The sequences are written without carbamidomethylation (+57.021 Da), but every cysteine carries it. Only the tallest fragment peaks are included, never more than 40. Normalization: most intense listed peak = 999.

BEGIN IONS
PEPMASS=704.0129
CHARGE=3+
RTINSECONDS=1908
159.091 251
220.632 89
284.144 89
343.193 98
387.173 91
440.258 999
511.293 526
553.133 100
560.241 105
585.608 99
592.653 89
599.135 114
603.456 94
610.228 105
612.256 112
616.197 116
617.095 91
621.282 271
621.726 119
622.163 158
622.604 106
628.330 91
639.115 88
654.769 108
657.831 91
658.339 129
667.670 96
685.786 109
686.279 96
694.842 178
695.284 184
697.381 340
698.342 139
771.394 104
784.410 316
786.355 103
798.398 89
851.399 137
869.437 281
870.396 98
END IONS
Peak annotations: 440.258 y4, 220.632 y4++, 511.293 y5 +A, 697.381 y6 +W, 784.410 y7 +S, 798.398 b8, 869.437 b9 +A, 698.342 p-NH3+++, 159.091 immonium W
Hits:
1. VKSEPADAAPSDSASWAPPAR - strong
Elemental formula: C91H140N26O32; Calculated monoisotopic mass: 2109.0127 Da; Precursor error: +2.0 ppm; Explained intensity: 46%; Bond coverage: 6 of 20; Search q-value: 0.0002; Protein: RNA helicase (TGME49_221660, S8GJH3); Location: 756-776; Organism: Toxoplasma gondii

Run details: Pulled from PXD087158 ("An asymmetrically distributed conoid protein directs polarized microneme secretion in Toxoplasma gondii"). The sample material stems from Toxoplasma gondii ME49. Proximity-labelling proteomics in Toxoplasma gondii to map protein neighbourhoods of the inner conoid. CF5-TurboID samples were compared with cytosolic TurboID controls, and N- and C-terminal ICAT TurboID fusions were compared with matching controls, with two to three biological replicates each. Sample details: extract: streptavidin enrichment of biotinylated proteins, in-gel tryptic digest. The peptides come from proteins digested with trypsin.